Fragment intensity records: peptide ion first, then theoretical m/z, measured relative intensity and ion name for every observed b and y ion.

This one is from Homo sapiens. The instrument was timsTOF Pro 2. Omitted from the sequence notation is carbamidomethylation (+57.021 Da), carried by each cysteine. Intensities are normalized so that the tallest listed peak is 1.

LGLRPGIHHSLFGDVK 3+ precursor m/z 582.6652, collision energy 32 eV
  [361.208, 0.61] "y3+"
  [422.761, 0.08] "b8++"
  [440.298, 0.50] "b4+"
  [451.740, 0.46] "y8++"
  [491.291, 0.52] "b9++"
  [534.807, 1.00] "b10++"
  [565.298, 0.40] "y5+"
  [591.349, 0.60] "b11++"
  [594.372, 0.14] "b6+"
  [653.849, 0.53] "y12++"
  [678.382, 0.14] "y6+"
  [693.394, 0.70] "b13++"
  [707.456, 0.15] "b7+"
  [750.907, 0.57] "b14++"
  [765.414, 0.79] "y7+"
  [800.441, 0.41] "b15++"
  [844.515, 0.52] "b8+"
  [902.473, 0.34] "y8+"
  [1039.532, 0.75] "y9+"

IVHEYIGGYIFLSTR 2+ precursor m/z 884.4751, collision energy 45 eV
  [350.219, 0.45] "b3+"
  [476.283, 0.19] "y4+"
  [479.261, 1.00] "b4+"
  [642.325, 0.62] "b5+"
  [736.435, 0.70] "y6+"
  [755.409, 0.85] "b6+"
  [812.430, 0.38] "b7+"
  [899.499, 0.36] "y7+"
  [1013.541, 0.58] "y9+"
  [1032.515, 0.48] "b9+"
  [1126.625, 0.57] "y10+"
  [1289.689, 0.69] "y11+"

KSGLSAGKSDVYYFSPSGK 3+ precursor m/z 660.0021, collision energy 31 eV
  [388.219, 1.00] "y4+"
  [466.246, 0.54] "b10++"
  [474.727, 0.51] "y8++"
  [475.251, 0.70] "y5+"
  [515.780, 0.64] "b11++"
  [622.320, 0.46] "y6+"
  [753.367, 0.53] "y14++"
  [785.383, 0.81] "y7+"
  [816.457, 0.35] "b9+"
  [931.484, 0.20] "b10+"
  [948.446, 0.32] "y8+"
  [1030.553, 0.60] "b11+"
  [1162.542, 0.27] "y10+"
  [1193.616, 0.33] "b12+"

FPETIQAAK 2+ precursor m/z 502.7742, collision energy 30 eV
  [218.150, 0.27] "y2+"
  [374.171, 0.24] "b3+"
  [417.246, 0.61] "y4+"
  [475.219, 0.16] "b4+"
  [530.330, 0.66] "y5+"
  [631.377, 1.00] "y6+"
  [760.420, 0.20] "y7+"